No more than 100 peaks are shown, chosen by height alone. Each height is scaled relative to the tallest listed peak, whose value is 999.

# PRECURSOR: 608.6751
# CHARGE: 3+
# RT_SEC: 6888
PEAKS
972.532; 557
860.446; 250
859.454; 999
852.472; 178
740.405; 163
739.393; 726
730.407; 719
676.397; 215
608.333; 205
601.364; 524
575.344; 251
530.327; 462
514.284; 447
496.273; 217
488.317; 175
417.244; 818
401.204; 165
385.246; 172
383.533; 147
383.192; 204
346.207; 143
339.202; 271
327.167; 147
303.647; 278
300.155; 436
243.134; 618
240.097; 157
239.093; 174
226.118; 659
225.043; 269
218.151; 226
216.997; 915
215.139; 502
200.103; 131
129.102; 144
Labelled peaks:
218.151	y2
346.207	y3
417.244	y4
530.327	y5
601.364	y6
730.407	y7
859.454	y8
972.532	y9
243.134	b2
300.155	b3
514.284	b5
739.393	b7
852.472	b8
129.102	y1-18
496.273	b5-18
215.139	a2
200.103	AQ internal
226.118	PQ internal
327.167	TPQ internal
339.202	PQI internal
401.204	EGIT internal
ID: IEGITPQILEEALAQAK (confidence 98%)
Formula: C81H138N20O27
Theoretical neutral mass: 1823.0040 Da
Precursor mass error: -0.3 ppm
Matched intensity: 72%
From protein: Polyribonucleotide nucleotidyltransferase (pnp, Q8DWB2)
Location: 514-530
Species: Streptococcus mutans
Observed mass: 1823.003 Da
Order not fixed by the main ion series: I1-E2, I4-T5, P6-Q7, A16-K17

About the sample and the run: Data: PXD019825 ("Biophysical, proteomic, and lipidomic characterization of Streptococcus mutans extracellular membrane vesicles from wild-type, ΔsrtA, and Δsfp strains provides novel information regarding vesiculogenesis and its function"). The sample analysed here came from Streptococcus mutans serotype C. Streptococcus mutans wild type and deletion mutants of sortase A and the 4'-phosphopantetheinyl transferase Sfp were compared. These runs are the proteomes of cytoplasmic membrane preparations from each strain. The design tests how the gene deletions change the membrane proteome. Sample conditions: material: cytoplasmic membrane; medium: Terleckyj defined medium; genotype: sfp deletion. Cleaved with trypsin. Instrument = Q Exactive HF.